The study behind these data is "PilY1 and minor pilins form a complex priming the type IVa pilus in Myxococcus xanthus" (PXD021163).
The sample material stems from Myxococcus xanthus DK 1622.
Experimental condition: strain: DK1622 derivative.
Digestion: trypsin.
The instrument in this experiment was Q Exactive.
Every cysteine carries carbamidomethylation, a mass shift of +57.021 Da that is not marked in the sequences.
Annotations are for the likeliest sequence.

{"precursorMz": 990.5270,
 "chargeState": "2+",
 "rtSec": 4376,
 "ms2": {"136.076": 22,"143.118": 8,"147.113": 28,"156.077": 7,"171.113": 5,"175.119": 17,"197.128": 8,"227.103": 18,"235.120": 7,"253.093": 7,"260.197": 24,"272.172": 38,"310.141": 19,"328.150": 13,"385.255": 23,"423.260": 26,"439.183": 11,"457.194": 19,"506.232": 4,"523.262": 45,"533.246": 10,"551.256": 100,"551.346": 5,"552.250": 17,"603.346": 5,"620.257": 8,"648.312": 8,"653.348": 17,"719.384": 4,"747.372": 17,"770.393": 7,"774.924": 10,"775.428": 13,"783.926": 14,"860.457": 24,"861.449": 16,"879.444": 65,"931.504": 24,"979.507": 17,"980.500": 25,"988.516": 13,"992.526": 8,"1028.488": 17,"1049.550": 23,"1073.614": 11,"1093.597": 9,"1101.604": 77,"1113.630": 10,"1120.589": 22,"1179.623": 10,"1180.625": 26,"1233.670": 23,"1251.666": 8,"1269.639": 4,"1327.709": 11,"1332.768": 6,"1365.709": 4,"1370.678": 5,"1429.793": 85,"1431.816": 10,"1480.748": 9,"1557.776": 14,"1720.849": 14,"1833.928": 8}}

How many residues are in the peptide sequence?
19 amino acid residues.

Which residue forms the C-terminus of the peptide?
It is lysine (K).

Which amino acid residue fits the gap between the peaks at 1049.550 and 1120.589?
They sit 71.039 apart, and that matches alanine (A) (residue mass 71.037).

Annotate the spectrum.
147.11	y_1+
260.20	y_2+
423.26	y_3+
653.35	y_5+
879.44	y_7+
992.53	y_8+
1049.55	y_9+
1120.59	y_10+
1233.67	y_11+
1429.79	y_13+
783.93	y_14++
551.26	b_6+
648.31	b_7+
747.37	b_8+
860.46	b_9+
931.50	b_10+
988.52	b_11+
1101.60	b_12+
1327.71	b_14+
1557.78	b_16+
1720.85	b_17+
1833.93	b_18+
774.92	y_14-H2O++
775.43	y_14-NH3++
533.25	b_6-H2O+
1180.63	b_13-H2O+
770.39	b_16-H2O++
523.26	a_6+
719.38	a_8+
1073.61	a_12+
143.12	int. GL-CO
171.11	int. GL
197.13	int. PV
227.10	int. PE
235.12	int. HP
253.09	int. DH
310.14	int. PET-H2O
328.15	int. PET
457.19	int. PETE
620.26	int. PETEY
136.08	immonium Y

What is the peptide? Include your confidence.
GAGLDHPVLAGLPETEYLK
Posterior probability: 99%

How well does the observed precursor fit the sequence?
Theoretical m/z = 990.5255, thus error = +1.5 ppm.

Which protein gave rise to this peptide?
RlmI-like PUA domain-containing protein (MXAN_1988, Q1DAV0), residues 373 to 391.

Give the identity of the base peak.
The peak at m/z 551.256 belongs to b_6+, i.e. the first 6 residues (GAGLDH), charge 1+.